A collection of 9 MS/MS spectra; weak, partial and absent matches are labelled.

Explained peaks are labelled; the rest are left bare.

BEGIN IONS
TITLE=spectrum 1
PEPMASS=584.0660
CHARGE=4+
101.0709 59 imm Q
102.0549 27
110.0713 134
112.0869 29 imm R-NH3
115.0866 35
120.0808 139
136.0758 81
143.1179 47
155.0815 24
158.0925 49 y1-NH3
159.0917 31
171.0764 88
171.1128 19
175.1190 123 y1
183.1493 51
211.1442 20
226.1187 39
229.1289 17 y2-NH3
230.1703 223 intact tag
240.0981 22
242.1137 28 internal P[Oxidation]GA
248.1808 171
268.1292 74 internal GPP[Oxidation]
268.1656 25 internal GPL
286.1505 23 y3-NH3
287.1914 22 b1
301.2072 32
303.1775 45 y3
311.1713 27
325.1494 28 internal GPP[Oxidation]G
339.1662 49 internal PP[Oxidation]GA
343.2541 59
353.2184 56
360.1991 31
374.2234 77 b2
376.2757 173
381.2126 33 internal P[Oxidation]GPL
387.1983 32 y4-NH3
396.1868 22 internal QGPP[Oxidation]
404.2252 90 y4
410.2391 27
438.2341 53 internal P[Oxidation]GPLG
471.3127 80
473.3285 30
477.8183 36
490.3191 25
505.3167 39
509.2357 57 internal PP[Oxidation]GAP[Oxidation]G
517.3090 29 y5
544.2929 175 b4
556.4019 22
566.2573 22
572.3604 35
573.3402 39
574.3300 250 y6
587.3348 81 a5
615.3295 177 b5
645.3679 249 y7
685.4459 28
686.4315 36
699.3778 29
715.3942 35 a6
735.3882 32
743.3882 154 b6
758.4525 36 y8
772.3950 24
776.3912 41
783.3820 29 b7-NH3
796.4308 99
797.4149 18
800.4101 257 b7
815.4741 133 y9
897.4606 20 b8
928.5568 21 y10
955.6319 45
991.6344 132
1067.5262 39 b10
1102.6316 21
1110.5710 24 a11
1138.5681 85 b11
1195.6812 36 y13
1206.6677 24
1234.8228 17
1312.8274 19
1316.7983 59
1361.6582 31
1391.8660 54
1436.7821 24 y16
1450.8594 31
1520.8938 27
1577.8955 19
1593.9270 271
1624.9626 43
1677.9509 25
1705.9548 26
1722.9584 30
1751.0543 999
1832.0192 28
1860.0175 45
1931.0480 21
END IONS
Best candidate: [TMT6plex]-GSP[Oxidation]GAQGPP[Oxidation]GAP[Oxidation]GPLGIAGITGAR
Confidence in the match: likely, 70%
Other candidates: n/a

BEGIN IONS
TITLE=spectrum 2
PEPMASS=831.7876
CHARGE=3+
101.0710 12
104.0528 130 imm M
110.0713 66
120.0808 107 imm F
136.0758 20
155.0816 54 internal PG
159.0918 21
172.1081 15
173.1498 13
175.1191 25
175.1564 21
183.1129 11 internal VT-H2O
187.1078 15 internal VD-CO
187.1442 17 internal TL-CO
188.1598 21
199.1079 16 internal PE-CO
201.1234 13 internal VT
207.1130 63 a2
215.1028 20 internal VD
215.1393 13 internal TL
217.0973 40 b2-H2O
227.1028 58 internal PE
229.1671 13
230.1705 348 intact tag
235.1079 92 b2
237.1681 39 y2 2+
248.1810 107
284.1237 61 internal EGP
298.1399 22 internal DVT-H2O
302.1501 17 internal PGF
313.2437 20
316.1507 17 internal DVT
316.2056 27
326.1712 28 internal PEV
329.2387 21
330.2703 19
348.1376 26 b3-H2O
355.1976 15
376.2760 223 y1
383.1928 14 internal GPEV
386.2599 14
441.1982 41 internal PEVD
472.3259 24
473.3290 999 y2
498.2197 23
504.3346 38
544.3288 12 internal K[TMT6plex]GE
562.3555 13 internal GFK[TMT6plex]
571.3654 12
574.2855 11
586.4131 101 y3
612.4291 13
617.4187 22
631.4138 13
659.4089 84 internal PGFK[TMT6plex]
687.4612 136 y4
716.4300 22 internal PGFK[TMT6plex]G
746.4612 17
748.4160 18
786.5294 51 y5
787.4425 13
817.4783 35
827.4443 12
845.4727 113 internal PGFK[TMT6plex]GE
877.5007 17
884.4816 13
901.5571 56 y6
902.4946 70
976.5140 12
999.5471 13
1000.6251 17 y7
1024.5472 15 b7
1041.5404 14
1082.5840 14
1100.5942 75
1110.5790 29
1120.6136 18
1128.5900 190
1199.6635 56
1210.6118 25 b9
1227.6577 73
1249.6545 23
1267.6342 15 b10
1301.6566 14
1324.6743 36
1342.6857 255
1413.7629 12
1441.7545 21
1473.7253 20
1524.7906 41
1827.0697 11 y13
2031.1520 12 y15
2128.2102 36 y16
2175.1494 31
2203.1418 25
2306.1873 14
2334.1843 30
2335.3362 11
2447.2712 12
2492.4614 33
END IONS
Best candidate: FSMPGFK[TMT6plex]GEGPEVDVTLPK[TMT6plex]
Confidence in the match: confident, 99%
Other candidates: n/a
Intensity explained: 63%
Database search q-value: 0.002

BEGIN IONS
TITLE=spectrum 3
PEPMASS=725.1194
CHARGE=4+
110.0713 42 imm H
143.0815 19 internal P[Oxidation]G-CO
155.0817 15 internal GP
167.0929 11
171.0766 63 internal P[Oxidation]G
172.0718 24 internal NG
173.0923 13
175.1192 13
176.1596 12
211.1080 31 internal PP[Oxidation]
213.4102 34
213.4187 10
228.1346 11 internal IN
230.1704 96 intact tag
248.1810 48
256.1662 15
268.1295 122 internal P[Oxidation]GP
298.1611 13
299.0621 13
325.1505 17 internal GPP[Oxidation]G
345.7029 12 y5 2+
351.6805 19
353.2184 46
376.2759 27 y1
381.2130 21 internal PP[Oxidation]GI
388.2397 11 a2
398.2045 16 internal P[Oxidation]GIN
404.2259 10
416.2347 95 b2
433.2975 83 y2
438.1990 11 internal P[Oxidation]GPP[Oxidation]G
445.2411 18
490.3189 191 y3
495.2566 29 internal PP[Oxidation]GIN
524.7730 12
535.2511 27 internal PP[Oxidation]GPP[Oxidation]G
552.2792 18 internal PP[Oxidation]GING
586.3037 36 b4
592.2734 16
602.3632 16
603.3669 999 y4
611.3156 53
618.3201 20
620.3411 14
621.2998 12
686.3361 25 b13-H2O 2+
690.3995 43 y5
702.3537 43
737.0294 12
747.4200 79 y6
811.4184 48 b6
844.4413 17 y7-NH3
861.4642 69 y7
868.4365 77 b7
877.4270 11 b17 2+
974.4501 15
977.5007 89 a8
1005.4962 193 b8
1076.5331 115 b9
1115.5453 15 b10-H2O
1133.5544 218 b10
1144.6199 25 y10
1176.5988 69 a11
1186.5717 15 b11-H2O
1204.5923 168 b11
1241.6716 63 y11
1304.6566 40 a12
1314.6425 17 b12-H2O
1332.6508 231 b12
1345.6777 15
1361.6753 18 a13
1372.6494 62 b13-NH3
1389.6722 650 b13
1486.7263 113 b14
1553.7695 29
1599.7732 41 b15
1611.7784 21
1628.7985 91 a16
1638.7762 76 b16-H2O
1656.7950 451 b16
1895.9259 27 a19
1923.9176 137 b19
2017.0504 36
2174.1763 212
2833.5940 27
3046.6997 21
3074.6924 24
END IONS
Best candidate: [TMT6plex]-GEP[Oxidation]GPQGHAGAQGPP[Oxidation]GPP[Oxidation]GINGSP[Oxidation]GGK[TMT6plex]
Confidence in the match: likely, 70%
Other candidates: n/a

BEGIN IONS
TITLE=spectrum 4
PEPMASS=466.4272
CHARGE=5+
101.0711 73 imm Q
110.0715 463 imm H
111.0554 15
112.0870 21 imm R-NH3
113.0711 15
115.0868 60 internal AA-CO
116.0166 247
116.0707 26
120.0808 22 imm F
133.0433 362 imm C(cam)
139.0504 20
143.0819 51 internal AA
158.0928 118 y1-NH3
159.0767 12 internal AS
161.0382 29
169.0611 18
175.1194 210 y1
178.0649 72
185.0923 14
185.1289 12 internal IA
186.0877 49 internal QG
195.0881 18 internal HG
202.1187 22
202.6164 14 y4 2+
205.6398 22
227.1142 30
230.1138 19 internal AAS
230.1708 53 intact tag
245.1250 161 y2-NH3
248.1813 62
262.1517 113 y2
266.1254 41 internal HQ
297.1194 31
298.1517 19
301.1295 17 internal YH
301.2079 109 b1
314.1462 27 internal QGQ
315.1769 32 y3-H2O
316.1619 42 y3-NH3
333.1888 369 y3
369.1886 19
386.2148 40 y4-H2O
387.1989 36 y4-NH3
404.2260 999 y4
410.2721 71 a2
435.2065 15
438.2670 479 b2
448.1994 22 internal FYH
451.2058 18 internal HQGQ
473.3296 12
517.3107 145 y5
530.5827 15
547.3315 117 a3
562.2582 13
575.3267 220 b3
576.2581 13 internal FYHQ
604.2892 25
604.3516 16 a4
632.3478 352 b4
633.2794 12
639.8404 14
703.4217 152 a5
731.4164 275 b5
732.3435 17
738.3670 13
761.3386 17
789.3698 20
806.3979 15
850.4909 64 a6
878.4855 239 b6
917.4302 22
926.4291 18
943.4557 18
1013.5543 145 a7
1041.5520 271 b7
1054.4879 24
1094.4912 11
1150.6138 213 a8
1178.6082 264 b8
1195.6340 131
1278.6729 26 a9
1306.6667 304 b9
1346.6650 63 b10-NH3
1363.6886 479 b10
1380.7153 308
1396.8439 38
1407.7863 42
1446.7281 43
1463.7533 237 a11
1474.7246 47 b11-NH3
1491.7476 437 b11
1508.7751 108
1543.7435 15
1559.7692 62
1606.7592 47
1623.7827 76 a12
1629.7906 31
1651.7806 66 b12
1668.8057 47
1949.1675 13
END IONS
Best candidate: [TMT6plex]-AHHGVFYHQGQC[Carbamidomethyl]C[Carbamidomethyl]IAASR
Confidence in the match: confident, 99%
Other candidates: n/a
Intensity explained: 82%
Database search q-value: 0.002

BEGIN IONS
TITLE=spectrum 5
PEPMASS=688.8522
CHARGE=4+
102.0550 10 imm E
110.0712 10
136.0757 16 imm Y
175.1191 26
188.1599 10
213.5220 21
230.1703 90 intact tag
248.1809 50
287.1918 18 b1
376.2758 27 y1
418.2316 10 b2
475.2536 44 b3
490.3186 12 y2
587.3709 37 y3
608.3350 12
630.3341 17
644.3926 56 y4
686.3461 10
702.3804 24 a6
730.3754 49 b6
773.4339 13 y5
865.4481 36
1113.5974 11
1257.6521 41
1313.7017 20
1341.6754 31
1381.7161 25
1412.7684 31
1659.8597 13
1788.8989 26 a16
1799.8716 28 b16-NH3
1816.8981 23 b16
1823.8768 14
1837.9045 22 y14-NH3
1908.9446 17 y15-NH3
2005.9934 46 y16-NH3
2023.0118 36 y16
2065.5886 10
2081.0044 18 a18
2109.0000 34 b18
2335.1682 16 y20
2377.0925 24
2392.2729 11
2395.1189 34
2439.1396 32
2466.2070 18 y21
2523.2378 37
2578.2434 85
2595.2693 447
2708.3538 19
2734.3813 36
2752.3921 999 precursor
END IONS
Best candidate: [TMT6plex]-GMGPGTPAGYGR[Methyl]GREEYEGPNK[TMT6plex]
Confidence in the match: unlikely, 15%
Other candidates: [TMT6plex]-GMGPGTPAGYGRGR[Methyl]EEYEGPNK[TMT6plex] [unlikely, 15%]
Too few site-determining ions to place the modification firmly.

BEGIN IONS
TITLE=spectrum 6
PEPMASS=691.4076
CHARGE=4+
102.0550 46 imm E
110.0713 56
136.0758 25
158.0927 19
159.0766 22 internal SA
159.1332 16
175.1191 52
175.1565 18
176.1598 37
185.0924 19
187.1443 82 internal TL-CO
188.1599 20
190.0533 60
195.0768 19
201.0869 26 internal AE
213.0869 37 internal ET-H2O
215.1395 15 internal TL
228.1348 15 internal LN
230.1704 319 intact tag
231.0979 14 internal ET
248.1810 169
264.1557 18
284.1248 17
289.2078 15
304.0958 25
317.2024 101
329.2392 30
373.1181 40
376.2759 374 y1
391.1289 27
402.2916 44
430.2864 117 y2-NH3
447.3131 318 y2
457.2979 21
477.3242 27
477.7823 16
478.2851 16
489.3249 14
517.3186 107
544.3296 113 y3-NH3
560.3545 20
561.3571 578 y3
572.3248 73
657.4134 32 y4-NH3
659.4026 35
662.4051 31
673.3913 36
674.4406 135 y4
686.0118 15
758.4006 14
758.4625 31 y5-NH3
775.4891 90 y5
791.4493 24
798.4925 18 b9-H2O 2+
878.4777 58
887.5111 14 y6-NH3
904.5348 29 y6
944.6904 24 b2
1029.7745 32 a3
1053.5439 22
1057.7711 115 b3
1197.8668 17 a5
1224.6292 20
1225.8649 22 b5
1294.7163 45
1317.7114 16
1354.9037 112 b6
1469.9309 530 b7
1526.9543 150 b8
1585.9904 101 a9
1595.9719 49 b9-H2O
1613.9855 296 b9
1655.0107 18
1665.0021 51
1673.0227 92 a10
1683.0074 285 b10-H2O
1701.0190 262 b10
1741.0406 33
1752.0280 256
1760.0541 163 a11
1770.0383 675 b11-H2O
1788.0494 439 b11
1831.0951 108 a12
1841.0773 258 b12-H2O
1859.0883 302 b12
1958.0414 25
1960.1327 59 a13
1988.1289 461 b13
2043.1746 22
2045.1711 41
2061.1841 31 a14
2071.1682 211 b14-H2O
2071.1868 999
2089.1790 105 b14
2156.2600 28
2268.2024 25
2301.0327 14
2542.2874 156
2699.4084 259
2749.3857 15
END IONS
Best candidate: [TMT6plex]-K[TMT6plex]K[TMT6plex]LPAEN[Deamidated]GSSSAETLNAK[TMT6plex]
Confidence in the match: confident, 98%
Other candidates: n/a
Intensity explained: 68%
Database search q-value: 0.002

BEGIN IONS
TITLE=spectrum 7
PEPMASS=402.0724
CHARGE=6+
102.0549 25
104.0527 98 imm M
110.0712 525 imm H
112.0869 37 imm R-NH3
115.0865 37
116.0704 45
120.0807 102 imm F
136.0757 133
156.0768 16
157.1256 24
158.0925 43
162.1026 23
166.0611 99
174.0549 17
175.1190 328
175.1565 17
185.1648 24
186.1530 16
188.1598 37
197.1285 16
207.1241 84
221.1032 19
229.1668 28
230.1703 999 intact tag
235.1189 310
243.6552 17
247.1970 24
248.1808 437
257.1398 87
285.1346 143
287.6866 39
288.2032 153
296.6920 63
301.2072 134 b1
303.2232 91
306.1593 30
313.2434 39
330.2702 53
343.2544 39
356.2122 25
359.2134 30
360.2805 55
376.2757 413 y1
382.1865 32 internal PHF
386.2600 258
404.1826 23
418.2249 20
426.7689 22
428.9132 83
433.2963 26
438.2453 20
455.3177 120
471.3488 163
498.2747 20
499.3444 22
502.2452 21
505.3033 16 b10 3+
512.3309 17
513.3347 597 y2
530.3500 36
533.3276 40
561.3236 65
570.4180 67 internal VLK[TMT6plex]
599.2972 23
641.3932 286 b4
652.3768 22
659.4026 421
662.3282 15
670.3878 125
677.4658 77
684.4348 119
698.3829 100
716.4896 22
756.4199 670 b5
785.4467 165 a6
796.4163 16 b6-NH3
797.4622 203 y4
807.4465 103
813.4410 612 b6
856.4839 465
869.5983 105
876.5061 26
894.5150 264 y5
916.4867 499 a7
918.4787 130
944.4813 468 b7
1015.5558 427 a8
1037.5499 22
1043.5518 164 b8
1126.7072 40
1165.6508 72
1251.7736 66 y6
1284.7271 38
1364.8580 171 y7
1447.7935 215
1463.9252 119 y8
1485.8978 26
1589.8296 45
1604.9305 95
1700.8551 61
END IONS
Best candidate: [TMT6plex]-APSRN[Deamidated]GMVLK[TMT6plex]PHFHK[TMT6plex]
Confidence in the match: confident, 98%
Other candidates: n/a
Intensity explained: 54%
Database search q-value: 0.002

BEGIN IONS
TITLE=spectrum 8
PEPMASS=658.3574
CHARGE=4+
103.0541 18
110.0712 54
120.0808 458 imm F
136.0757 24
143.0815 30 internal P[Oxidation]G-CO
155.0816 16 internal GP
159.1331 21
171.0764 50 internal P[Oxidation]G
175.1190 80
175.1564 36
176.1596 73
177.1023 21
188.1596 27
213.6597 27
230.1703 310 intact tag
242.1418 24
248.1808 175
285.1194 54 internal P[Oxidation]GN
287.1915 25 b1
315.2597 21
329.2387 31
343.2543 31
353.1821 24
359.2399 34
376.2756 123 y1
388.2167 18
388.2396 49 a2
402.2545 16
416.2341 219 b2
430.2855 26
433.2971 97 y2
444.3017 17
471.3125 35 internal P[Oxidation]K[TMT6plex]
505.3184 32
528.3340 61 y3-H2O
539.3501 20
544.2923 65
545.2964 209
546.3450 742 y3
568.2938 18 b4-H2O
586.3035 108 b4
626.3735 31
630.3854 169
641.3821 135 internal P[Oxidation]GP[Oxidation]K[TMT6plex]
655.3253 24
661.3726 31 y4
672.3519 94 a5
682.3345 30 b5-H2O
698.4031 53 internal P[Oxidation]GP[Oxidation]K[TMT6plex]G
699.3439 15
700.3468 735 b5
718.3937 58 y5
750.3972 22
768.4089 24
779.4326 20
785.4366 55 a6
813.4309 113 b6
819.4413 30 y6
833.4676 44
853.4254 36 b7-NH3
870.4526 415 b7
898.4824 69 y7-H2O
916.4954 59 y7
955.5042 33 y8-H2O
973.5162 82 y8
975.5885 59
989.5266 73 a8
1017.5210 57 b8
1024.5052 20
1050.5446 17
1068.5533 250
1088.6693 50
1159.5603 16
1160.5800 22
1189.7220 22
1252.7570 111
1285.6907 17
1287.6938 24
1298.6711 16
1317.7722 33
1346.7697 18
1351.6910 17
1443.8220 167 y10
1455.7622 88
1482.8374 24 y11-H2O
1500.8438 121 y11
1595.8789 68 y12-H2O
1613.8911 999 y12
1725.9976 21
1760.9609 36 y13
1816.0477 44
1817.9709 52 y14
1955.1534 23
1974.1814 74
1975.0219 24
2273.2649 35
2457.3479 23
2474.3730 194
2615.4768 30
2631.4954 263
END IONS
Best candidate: [TMT6plex]-GEP[Oxidation]GNIGFP[Oxidation]GP[Oxidation]K[TMT6plex]GPTGDP[Oxidation]GK[TMT6plex]
Confidence in the match: likely, 75%
Other candidates: n/a

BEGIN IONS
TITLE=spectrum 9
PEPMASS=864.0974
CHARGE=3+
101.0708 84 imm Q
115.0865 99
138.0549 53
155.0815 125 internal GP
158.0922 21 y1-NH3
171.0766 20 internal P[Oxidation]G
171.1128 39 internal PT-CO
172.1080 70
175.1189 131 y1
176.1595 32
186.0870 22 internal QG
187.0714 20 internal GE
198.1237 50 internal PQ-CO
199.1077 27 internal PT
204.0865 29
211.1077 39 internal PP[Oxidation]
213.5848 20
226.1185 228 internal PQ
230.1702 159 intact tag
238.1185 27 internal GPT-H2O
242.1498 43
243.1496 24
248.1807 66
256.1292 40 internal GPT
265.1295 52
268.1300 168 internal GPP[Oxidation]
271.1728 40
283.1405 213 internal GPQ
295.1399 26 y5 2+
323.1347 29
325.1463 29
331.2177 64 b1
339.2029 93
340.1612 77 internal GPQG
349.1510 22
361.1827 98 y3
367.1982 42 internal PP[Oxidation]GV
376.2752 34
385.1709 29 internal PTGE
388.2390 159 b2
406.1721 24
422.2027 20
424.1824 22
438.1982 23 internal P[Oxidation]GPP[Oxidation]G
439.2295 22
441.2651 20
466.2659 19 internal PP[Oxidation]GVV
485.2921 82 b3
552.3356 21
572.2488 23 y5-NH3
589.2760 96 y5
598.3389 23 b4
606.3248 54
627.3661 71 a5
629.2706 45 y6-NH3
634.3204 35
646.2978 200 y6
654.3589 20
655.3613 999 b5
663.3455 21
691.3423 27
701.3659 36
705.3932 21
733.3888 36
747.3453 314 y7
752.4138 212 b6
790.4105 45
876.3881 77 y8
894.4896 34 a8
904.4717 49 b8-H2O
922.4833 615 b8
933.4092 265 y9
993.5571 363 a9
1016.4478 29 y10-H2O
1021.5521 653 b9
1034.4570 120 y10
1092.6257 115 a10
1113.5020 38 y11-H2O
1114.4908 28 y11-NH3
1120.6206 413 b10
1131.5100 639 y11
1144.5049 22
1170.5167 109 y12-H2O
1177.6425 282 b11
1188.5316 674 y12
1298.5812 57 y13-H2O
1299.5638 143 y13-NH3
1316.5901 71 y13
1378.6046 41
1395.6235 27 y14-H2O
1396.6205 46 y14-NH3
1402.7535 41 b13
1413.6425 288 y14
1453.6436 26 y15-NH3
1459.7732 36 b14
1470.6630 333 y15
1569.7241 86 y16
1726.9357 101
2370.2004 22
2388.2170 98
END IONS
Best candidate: [TMT6plex]-TGPP[Oxidation]GPP[Oxidation]GVVGPQGPTGETGPMGER
Confidence in the match: likely, 75%
Other candidates: n/a

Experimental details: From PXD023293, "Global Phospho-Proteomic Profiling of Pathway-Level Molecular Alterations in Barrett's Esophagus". Derived from Homo sapiens. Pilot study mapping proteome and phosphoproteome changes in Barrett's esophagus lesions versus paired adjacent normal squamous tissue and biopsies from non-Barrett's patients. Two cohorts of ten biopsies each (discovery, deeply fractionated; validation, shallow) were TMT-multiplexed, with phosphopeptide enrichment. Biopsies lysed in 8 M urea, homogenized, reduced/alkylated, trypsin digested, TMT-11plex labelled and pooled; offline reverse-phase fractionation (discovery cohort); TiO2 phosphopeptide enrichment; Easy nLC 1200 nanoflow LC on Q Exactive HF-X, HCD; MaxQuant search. The peptides result from digestion with trypsin. The data come from Q Exactive HF-X. Fragment m/z values are singly charged equivalents where a charge could be assigned, and as recorded otherwise.